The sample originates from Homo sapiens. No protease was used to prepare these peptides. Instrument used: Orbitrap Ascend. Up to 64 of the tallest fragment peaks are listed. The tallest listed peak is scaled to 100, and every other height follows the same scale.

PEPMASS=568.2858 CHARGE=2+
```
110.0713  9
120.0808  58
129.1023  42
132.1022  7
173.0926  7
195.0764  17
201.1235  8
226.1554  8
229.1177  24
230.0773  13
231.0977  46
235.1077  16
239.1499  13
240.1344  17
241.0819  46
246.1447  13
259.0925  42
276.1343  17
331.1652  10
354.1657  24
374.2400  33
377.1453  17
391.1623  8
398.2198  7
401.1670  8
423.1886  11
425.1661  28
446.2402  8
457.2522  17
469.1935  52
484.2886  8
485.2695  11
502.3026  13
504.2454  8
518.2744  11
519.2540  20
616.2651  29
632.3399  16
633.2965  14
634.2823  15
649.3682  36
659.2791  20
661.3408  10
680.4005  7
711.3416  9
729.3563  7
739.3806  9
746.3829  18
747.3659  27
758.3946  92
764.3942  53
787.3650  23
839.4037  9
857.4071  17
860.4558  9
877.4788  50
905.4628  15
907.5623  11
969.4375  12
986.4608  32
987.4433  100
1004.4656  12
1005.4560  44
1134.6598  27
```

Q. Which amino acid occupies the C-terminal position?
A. L/I (leucine or isoleucine).

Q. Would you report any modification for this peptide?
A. No, there is none to report.

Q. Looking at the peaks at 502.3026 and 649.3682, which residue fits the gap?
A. The gap comes to 147.0656. The residue that fits is phenylalanine (F), residue mass 147.0684.

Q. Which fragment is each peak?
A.
- immonium F, 120.08
- y1, 132.10
- y2-NH3, 229.12
- a2, 231.10
- b2-H2O, 241.08
- y2, 246.14
- b2, 259.09
- int FQ, 276.13
- b3-H2O, 354.17
- y3, 374.24
- int DFQ, 391.16
- b4-H2O, 469.19
- y4-H2O, 484.29
- y4-NH3, 485.27
- y4, 502.30
- int LDFQ, 504.25
- int FQKN, 518.27
- int DFQK, 519.25
- b5-H2O, 616.27
- y5-NH3, 632.34
- y5, 649.37
- y6-H2O, 746.38
- y6-NH3, 747.37
- y6, 764.39
- y7-NH3, 860.46
- y7, 877.48
- b8-H2O, 986.46
- b8-NH3, 987.44
- b8, 1004.47

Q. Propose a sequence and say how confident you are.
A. EELDFQKNI (prob. 99%)
Apparently also in the isolation window: NDFPQTARW (2+), giving b2 230.08, b3 377.15, y5 661.34, y6 758.39, y7 905.46